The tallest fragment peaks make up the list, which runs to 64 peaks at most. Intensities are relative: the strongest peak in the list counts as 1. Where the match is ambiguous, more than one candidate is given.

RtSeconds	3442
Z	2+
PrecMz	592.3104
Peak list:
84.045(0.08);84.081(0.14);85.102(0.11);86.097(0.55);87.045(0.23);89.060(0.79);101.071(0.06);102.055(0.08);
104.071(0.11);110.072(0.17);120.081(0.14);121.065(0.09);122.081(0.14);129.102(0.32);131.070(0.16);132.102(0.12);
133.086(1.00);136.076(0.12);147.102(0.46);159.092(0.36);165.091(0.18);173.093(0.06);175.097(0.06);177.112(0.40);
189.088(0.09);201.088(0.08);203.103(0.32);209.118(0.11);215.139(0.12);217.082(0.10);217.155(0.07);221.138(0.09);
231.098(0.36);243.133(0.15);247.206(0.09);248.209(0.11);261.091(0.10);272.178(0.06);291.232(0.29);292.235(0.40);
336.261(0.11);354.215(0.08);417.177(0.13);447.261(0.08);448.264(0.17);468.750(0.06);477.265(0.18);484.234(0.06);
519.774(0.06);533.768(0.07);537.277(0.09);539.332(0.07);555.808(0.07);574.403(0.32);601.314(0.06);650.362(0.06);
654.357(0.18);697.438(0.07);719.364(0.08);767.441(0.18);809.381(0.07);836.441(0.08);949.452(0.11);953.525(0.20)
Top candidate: TEWLDGKHVV (99%)
Modifications: none
Elemental formula: C54H82N14O16
Matched intensity: 31%
Backbone bonds with an ion: 7 of 9
From protein: Peptidyl-prolyl cis-trans isomerase A (PPIA, P62937)
Protein positions: 119-128
Species: Homo sapiens
Order not shown by the fragments: T1-E2, G6-K7
Ion assignments:
imm(E-18)	84.045
imm(K-17)	84.081
imm(L/I)	86.097
imm(E)	102.055
imm(H)	110.072
imm(W)	159.092
a2	203.103
y2	217.155
b2	231.098
y3	354.215
b3	417.177
y8-17^2	468.750
y8^2	477.265
b8^2	484.234
b9^2	533.768
y5	539.332
y6	654.357
y7	767.441
b8-18	949.452
y8	953.525

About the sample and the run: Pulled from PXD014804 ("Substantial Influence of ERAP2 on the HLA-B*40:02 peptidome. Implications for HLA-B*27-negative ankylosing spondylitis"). The origin of the sample is Homo sapiens. Prep note: protease digestion skipped. Fragmentation was carried out by HCD, with Q Exactive as the instrument.